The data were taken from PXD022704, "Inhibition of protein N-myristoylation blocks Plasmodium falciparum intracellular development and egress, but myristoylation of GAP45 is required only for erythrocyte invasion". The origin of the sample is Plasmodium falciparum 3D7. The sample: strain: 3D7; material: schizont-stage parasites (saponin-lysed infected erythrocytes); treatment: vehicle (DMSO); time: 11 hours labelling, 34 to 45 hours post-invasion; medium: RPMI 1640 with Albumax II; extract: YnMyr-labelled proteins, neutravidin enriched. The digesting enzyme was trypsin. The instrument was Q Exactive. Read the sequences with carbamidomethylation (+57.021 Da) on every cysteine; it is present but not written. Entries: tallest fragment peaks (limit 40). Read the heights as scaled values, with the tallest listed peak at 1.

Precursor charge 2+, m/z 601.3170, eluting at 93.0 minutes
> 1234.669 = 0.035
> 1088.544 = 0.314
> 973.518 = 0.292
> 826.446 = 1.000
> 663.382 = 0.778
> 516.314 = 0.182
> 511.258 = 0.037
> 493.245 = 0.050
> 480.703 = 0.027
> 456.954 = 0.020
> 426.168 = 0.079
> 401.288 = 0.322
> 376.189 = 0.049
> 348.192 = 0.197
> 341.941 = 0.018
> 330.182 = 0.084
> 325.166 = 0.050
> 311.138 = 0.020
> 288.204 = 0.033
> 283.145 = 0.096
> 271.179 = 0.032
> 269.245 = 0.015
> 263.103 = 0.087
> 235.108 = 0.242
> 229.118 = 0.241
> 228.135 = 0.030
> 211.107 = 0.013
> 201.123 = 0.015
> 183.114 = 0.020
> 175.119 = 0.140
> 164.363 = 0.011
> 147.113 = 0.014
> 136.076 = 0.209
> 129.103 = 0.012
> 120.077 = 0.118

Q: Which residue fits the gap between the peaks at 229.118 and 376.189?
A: The distance between the peaks is 147.071, which fits the residue mass of phenylalanine (F), 147.068.

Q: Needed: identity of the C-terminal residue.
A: It is arginine (R).

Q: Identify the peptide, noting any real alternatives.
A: LN[+0.9840]FYFDLLR, probability 0.99

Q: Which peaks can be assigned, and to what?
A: immonium Y at 136.076; y1 at 175.119; a2 at 201.123; b2-H2O at 211.107; b2 at 229.118; internal N[+0.9840]F-CO at 235.108; internal N[+0.9840]F at 263.103; y2-NH3 at 271.179; internal FY-CO at 283.145; y2 at 288.204; internal FY at 311.138; a3 at 348.192; b3 at 376.189; y3 at 401.288; internal N[+0.9840]FY at 426.168; y4 at 516.314; y5 at 663.382; y6 at 826.446; y7 at 973.518; y8 at 1088.544